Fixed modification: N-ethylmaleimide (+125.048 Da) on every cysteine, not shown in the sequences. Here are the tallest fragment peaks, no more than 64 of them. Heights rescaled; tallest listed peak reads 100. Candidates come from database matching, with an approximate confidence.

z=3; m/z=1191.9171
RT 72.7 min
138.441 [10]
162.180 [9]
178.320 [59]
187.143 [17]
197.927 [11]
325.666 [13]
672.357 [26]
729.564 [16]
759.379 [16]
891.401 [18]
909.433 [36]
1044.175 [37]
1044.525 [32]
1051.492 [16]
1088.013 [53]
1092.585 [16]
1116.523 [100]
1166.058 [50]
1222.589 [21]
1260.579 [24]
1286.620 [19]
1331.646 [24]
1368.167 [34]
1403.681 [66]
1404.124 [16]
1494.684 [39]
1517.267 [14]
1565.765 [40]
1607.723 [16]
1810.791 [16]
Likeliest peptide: TLNDPQVAYQLVGPPYPYTETDAHGWSELRR
Match confidence: 90%
Close rivals: n/a
PTMs: none
Chemical formula: C161H237N43O50
Theoretical neutral mass: 3572.7324 Da
Mass error: -0.8 ppm
Explained intensity: 52%
Bond coverage: 10 of 30
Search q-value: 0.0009
Measured neutral mass: 3572.729 Da
Order not shown by the fragments: T1-D4, Q6-V7, P14-Y16, P17-R31
Labelled peaks: 1116.52 (y19++) | 1403.68 (y24++) | 1088.01 (y18++) | 1166.06 (y20++) | 1565.77 (y27++) | 909.43 (y15++) | 1368.17 (y23++) | 1222.59 (y21++) | 1286.62 (y22++) | 187.14 (a2+) | 1517.27 (y26++)

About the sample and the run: Organisms in this study: Yarrowia lipolytica and Rhodotorula toruloides. The sample: strain: IFO0880; material: cells; method: label-free data-dependent acquisition, Orbitrap Fusion Lumos. Enzyme: trypsin. Acquired with HCD fragmentation.